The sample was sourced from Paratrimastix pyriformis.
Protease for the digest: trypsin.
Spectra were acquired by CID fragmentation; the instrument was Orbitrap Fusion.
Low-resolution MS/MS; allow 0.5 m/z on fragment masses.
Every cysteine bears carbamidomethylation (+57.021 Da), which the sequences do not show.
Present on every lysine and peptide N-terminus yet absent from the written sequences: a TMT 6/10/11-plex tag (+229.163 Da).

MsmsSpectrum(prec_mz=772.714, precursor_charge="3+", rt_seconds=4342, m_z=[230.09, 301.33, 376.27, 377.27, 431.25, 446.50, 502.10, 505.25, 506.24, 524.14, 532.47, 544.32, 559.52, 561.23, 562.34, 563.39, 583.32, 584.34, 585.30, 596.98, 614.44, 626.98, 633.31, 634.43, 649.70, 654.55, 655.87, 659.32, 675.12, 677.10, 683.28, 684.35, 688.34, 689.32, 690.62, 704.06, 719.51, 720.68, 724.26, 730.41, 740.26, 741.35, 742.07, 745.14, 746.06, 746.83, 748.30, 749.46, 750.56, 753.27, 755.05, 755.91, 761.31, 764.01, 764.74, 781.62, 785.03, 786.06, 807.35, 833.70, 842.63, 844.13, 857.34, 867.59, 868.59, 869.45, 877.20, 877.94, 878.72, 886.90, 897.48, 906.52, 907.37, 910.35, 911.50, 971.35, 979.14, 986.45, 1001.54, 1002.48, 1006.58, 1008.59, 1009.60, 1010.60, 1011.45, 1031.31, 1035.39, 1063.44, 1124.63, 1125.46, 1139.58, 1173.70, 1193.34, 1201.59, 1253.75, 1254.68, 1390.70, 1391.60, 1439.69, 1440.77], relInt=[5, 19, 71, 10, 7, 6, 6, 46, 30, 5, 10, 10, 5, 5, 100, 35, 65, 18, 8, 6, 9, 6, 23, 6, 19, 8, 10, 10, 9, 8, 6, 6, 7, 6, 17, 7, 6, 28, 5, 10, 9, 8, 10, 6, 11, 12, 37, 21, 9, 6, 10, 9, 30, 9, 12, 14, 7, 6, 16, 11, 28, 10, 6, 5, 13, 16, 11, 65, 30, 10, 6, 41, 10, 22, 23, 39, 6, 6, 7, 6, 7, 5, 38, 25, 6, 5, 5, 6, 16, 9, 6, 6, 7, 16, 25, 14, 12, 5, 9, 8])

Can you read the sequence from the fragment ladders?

Precursor m/z 772.714, charge 3+, neutral mass 2315.120 Da.

y ions in order from the C-terminus, measured from water plus a proton (19.018):
y1 376.27: +357.25 = K(+229.16)
y2 505.25: +128.98 = E
y3 562.34: +57.09 = G
y4 633.31: +70.97 = A
y5 748.30: +114.99 = D
y7 1006.58: +258.28 = perhaps E + E
y8 1063.44: +56.86 = G
Gap from the last y ion to MH+: 1252.69 = an unread stretch

b series, N-terminal residue first, counted from a proton (1.007):
b1 301.33: +300.32 = A with the terminal +229.16
b? 583.32: +281.99 = an unread stretch
b? 781.62: +198.30 = a gap that could be P + T, or V + V
b? 910.35: +128.73 = E
b? 1009.60: +99.25 = V
b? 1124.63: +115.03 = D
b? 1253.75: +129.12 = E
b? 1439.69: +185.94 = a gap that could be W, or A + D, or E + G, or S + V

Given the precursor mass, the b ion at 1439.69 and the y ion at 1006.58 break bonds that are 129.14 apart: E
Given the precursor mass, the b ion at 1439.69 and the y ion at 748.30 break bonds that are 129.14 apart: E

Sequence with mass gaps: A(281.99 Da)(198.30 Da)EVDEGEEDAGEK.

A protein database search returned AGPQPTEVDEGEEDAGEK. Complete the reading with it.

281.99 Da is GPQ, whose residues add up to 282.133.
198.30 Da is PT, whose residues add up to 198.100.
Its calculated mass is 2315.117 Da, and the precursor gives 2315.120.

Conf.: 99%
Peak assignments:
- 562.34: y3
- 376.27: y1
- 877.94: b15^2+
- 583.32: b4
- 505.25: y2
- 906.52: b16^2+
- 971.35: b17^2+
- 1009.60: b8
- 748.30: y5
- 563.39: y3 isotope
- 720.68: b12^2+
- 842.63: b14^2+
- 1010.60: b8 isotope
- 1253.75: b10
- 633.31: y4
- 910.35: b7
- 749.46: y5 isotope
- 301.33: b1
- 584.34: b4 isotope
- 1124.63: b9
- 1254.68: b10 isotope
- 781.62: b6
- 544.32: y3-H2O
- 655.87: b11^2+
- 377.27: y1 isotope
- 532.47: y8^2+
- 730.41: y5-H2O
- 1439.69: b12
- 1125.46: b9 isotope
- 654.55: y10^2+
- 1440.77: b12 isotope
- 1006.58: y7
- 704.06: y11^2+
- 785.03: b13^2+
- 1063.44: y8
- 634.43: y4 isotope
- 596.98: y9^2+
- 897.48: b16-H2O^2+
- 1008.59: y17^2+
- 867.59: y14^2+